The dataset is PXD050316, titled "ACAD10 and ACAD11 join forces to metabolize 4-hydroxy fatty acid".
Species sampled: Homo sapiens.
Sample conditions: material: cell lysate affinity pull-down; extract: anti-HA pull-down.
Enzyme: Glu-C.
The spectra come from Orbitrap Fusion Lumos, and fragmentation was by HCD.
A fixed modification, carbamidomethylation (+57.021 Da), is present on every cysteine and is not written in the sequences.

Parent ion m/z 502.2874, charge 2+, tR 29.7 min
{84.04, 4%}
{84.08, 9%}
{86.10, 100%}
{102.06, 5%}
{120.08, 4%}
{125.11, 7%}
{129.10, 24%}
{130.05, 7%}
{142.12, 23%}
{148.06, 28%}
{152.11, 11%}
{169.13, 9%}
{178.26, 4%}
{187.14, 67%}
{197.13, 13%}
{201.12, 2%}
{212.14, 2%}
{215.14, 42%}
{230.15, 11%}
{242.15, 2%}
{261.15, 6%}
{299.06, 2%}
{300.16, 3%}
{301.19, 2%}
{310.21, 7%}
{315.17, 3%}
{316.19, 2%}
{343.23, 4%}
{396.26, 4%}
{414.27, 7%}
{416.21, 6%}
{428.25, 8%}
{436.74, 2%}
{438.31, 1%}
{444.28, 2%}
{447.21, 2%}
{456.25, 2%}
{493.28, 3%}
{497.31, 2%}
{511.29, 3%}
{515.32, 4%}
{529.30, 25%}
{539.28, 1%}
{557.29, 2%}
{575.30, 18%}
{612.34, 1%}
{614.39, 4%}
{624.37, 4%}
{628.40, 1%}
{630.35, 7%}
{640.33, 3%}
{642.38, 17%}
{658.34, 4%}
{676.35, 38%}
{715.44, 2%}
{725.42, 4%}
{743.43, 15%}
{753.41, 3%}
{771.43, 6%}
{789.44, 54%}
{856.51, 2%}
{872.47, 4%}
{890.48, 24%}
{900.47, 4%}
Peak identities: y1 +E = 148.06; y2 +L = 261.15; y4 +AD = 447.21; y5 +K = 575.30; y6 +T = 676.35; y7 +L = 789.44; y8 +T = 890.48; b2 +LT = 215.14; b6 = 628.40; b7 +D = 743.43; b8 +L = 856.51; y1-H2O = 130.05; y5-H2O = 557.29; y6-H2O = 658.34; y7-H2O = 771.43; y8-H2O = 872.47; y8-H2O^2 = 436.74; b2-H2O = 197.13; b3-H2O = 310.21; b7-H2O = 725.42; a2 = 187.14; a7 = 715.44; parent-H2O^2 = 493.28; internal TK-H2O = 212.14; internal TK = 230.15; internal ADL = 300.16; internal TKA = 301.19; internal KAD = 315.17; internal TLT = 316.19; internal LTK = 343.23; internal LTKA = 414.27; internal TKAD = 416.21; internal KADL = 428.25; internal TLTK = 444.28; imm E-H2O = 84.04; imm K-NH3 = 84.08; imm L/I = 86.10; imm E = 102.06
Possible sequences:
  LTLTKADLE (confidence 0.99)
PTMs: none; Precursor mass error: +0.5 ppm; Explained intensity: 75%; Backbone bonds with an ion: 8 of 8; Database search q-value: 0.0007; Species: Homo sapiens